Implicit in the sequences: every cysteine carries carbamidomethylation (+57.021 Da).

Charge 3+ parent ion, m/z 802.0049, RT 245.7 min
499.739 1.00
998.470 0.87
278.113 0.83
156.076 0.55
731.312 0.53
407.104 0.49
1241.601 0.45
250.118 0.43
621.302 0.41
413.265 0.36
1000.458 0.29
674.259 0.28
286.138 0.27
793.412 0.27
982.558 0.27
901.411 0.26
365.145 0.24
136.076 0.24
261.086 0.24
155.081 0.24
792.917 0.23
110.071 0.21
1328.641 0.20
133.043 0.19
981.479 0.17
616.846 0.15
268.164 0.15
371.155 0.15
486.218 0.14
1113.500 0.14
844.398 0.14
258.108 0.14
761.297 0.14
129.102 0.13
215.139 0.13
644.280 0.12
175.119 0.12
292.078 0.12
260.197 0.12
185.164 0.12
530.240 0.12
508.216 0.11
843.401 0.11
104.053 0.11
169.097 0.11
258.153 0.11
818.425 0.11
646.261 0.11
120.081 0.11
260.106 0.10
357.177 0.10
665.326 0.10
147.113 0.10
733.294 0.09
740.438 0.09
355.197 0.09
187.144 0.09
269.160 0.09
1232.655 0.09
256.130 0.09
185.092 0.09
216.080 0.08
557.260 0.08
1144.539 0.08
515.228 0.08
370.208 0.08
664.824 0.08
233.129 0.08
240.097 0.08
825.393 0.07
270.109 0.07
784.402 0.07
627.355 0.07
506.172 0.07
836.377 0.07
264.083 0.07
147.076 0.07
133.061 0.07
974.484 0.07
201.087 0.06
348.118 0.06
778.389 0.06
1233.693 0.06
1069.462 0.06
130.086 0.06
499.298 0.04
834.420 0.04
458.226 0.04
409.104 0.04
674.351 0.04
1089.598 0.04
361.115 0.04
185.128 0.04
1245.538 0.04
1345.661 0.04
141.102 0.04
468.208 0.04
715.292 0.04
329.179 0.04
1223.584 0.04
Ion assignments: imm. M 104.053, imm. H 110.071, imm. C(cam) 133.043, y1 156.076, internal SPA 256.130, internal PAV 268.164, y2 269.160, internal DPG 270.109, b3 286.138, internal SPAV 355.197, b4 357.177, internal AEC 361.115, y3 370.208, internal CMD 407.104, a5 458.226, b5-H2O 468.208, b5 486.218, y9^2 499.739, internal VCMD 506.172, y4 530.240, y10^2 557.260, y5 644.280, internal PAVCMD 674.259, y6 731.312, y15^2 836.377, y7 844.398, y8 901.411, y9 998.470, y10 1113.500
Candidate sequences:
1. GDIAECSPAVCMDPGLSNCTIH: 0.99
Mods: only the fixed ones
Calculated monoisotopic mass: 2402.9963 Da
Share of listed intensity explained: 40%
Taxon: Homo sapiens
Measured neutral mass: 2402.993 Da
Order not shown by the fragments: G1-I3, C6-S7, P8-M12

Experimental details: Sample organism: Homo sapiens. Experimental condition: extract: multidrug inhibitor bead kinase enrichment; method: 2 m monolithic silica-C18 column, Q Exactive. Fragmentation by HCD.